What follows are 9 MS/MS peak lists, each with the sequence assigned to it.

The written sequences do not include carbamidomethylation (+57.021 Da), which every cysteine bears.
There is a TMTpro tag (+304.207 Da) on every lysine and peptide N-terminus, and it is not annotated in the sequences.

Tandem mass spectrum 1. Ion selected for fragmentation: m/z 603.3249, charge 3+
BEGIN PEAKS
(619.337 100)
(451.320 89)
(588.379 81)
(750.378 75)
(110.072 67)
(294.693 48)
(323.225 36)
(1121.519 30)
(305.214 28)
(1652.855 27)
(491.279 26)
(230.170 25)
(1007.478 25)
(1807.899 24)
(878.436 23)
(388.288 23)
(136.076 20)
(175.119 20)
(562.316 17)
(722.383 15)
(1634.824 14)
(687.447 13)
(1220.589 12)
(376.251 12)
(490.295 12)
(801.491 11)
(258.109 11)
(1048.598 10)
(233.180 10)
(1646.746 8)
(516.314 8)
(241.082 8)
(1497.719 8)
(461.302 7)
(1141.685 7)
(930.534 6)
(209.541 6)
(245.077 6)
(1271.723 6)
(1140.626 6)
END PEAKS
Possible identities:
  ADAGMQENVHK 99%
Precursor mass error: -0.8 ppm; Order not fixed by the main ion series: none
Fragment ions:
619.34	b4
451.32	y1
588.38	y2
750.38	b5
110.07	imm. H
294.69	y2^2
1121.52	b8
305.21	cleaved tag
491.28	b2
1007.48	b7
878.44	b6
562.32	b3
722.38	a5
687.45	y3
1220.59	b9
376.25	b1
801.49	y4
258.11	internal-QE
930.53	y5

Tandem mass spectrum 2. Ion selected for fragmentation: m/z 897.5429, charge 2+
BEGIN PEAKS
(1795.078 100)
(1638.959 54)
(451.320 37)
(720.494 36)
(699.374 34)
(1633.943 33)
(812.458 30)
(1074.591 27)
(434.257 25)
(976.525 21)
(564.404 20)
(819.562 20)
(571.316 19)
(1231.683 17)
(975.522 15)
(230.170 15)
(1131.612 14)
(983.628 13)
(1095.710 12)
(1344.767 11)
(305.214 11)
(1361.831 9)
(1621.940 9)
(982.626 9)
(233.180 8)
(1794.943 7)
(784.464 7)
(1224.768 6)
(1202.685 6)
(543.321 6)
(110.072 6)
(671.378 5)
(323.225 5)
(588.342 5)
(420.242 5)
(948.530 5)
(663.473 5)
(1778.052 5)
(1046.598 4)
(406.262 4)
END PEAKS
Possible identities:
  EHQLYVGVLK 99%
Precursor mass error: +0.9 ppm; Order not fixed by the main ion series: none
Fragment ions:
451.32	y1
720.49	y4
699.37	b3
812.46	b4
1074.59	b6
434.26	b1
564.40	y2
819.56	y5
571.32	b2
975.52	b5
1131.61	b7
1095.71	y7
305.21	cleaved tag
982.63	y6
784.46	a4
543.32	a2
110.07	imm. H
671.38	a3
663.47	y3
1046.60	a6
406.26	a1

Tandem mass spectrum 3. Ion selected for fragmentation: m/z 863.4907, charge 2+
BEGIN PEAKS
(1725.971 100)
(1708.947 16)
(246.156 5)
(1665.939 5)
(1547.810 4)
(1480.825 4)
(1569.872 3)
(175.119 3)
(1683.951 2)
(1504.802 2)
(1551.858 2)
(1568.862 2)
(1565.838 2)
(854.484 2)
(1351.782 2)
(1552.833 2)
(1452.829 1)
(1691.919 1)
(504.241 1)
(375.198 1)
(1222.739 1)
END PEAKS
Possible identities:
  ARKEEEEAR 90%
Precursor mass error: +0.1 ppm; Order not fixed by the main ion series: A1-E5
Fragment ions:
1725.97	parent
246.16	y2
1480.83	b7
175.12	y1
1551.86	b8
854.48	parent-18^2
1351.78	b6
1452.83	a7
504.24	y4
375.20	y3
1222.74	b5

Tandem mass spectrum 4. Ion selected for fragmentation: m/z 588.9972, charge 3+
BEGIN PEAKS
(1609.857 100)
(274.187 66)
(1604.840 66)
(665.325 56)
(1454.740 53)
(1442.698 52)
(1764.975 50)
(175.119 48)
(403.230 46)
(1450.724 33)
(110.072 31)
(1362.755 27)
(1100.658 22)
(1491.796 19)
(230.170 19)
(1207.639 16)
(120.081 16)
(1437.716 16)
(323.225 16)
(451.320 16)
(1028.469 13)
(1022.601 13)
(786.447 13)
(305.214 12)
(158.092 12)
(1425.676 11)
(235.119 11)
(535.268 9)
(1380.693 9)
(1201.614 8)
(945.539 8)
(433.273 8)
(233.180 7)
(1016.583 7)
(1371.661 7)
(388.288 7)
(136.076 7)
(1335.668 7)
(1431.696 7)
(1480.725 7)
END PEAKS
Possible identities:
  KFTDFDEVR 99%
Precursor mass error: -0.3 ppm; Order not fixed by the main ion series: F2-D4, F5-D6
Fragment ions:
274.19	y2
665.33	y5
1764.98	parent
175.12	y1
403.23	y3
1362.76	b6
1100.66	b4
1491.80	b7
120.08	imm. F
1028.47	y8
305.21	cleaved tag
158.09	y1-17

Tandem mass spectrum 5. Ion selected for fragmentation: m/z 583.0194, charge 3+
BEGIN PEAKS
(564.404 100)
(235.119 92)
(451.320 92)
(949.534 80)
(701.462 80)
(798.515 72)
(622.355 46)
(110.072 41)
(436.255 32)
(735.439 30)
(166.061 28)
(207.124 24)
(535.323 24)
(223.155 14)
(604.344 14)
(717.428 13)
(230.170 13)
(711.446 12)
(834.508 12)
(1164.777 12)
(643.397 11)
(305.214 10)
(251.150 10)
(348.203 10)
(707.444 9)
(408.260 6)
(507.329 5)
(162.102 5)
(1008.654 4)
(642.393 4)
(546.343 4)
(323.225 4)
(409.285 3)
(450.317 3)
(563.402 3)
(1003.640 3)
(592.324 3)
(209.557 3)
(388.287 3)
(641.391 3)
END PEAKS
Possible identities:
  MVSIVDPHIK 99%
Precursor mass error: +0.3 ppm; Order not fixed by the main ion series: none
Fragment ions:
564.40	y2
235.12	internal-PH
451.32	y1
949.53	b6
701.46	y3
798.52	y4
622.36	b3
110.07	imm. H
436.26	b1
735.44	b4
207.12	internal-PH-28
535.32	b2
223.16	internal-HI-28
604.34	b3-18
717.43	b4-18
834.51	b5
305.21	cleaved tag
251.15	internal-HI
348.20	internal-PHI
707.44	a4
408.26	a1
507.33	a2
592.32	b8^2

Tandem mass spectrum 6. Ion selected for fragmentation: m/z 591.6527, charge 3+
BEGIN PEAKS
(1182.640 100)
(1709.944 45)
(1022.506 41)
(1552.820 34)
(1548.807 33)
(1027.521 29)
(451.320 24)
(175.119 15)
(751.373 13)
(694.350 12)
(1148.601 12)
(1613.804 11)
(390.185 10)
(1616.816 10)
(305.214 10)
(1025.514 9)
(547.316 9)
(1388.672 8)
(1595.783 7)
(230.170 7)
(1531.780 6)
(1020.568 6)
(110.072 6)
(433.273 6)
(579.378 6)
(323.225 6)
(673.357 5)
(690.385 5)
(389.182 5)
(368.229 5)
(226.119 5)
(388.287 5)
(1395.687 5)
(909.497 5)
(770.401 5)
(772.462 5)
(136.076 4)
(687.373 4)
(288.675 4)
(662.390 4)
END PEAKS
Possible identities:
  QNM[Oxidation]GISNEQK 90%
Precursor mass error: -1.2 ppm; Order not fixed by the main ion series: S6-E8
Fragment ions:
451.32	y1
751.37	b4
694.35	b3
305.21	cleaved tag
547.32	b2
433.27	b1
579.38	y2
909.50	y5
687.37	b4-64

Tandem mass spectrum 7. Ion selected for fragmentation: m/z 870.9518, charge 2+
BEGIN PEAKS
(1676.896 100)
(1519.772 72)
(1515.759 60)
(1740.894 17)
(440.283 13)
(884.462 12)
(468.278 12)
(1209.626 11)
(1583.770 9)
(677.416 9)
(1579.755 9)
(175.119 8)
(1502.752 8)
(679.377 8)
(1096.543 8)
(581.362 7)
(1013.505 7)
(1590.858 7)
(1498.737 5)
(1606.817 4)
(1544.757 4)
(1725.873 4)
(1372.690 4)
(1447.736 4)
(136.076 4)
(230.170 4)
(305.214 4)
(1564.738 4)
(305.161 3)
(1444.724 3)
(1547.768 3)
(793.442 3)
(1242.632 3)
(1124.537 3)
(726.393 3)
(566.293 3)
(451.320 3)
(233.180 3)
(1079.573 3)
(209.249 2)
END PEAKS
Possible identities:
  YLM[Oxidation]EGTQYLFR 99%
Precursor mass error: +0.8 ppm; Order not fixed by the main ion series: G5-T6, Q7-F10
Fragment ions:
1740.89	parent
440.28	a1
884.46	y7
468.28	b1
1209.63	y10-64
175.12	y1
1096.54	y9-64
581.36	b2
1013.51	y8
136.08	imm. Y
305.21	cleaved tag
305.16	y2-17
793.44	b4-64
1242.63	b8-64
726.39	y5
1079.57	b7-64

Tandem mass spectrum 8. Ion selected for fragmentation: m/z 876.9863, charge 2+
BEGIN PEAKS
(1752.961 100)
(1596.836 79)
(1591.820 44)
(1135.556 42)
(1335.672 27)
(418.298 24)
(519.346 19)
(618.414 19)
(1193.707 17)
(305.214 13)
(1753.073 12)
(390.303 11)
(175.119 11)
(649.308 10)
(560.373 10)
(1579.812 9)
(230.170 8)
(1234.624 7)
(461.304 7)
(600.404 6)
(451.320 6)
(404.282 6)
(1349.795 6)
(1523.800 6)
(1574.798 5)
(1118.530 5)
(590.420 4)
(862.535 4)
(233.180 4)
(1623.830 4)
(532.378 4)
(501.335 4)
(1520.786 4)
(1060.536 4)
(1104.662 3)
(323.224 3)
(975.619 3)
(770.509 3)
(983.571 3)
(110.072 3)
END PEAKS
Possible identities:
  ITVPFLEQCSVR 99%
Precursor mass error: +0.9 ppm; Order not fixed by the main ion series: P4-F5, Q8-V11
Fragment ions:
1752.96	parent
1135.56	y9
1335.67	y11
418.30	b1
519.35	b2
618.41	b3
305.21	cleaved tag
390.30	a1
175.12	y1
649.31	y5
1234.62	y10
600.40	b3-18
1118.53	y9-17
590.42	a3
862.54	b5
501.34	b2-18
1104.66	b7
975.62	b6

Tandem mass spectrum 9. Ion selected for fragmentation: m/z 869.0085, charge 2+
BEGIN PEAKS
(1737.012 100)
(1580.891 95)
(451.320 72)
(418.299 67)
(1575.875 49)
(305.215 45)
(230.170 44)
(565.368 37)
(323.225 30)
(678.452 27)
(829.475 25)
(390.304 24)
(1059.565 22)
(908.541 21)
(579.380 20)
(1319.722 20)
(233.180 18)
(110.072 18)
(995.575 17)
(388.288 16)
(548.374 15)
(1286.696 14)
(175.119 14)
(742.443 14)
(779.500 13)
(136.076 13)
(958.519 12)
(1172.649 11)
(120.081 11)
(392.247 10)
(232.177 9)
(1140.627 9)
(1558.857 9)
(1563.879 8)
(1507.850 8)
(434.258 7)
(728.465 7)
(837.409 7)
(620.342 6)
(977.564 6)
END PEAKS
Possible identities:
  LFLTESYQK 99%
Precursor mass error: +1.1 ppm; Order not fixed by the main ion series: none
Fragment ions:
1737.01	parent
451.32	y1
418.30	b1
305.22	cleaved tag
565.37	b2
678.45	b3
829.48	y4
390.30	a1
1059.57	y6
908.54	b5
579.38	y2
1319.72	y8
995.58	b6
1286.70	b8
742.44	y3
779.50	b4
136.08	imm. Y
958.52	y5
1172.65	y7
120.08	imm. F
1140.63	b7-18
977.56	b6-18

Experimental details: The sample derives from Python bivittatus. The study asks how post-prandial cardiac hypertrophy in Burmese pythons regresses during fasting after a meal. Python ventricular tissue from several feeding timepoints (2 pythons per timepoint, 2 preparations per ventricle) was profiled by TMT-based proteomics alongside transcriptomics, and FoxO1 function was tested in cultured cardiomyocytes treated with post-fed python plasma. Protease for the digest: trypsin. The measurements were made on Q Exactive HF-X. Multiply charged fragments may be listed at their singly charged m/z, since the data were charge-deconvoluted.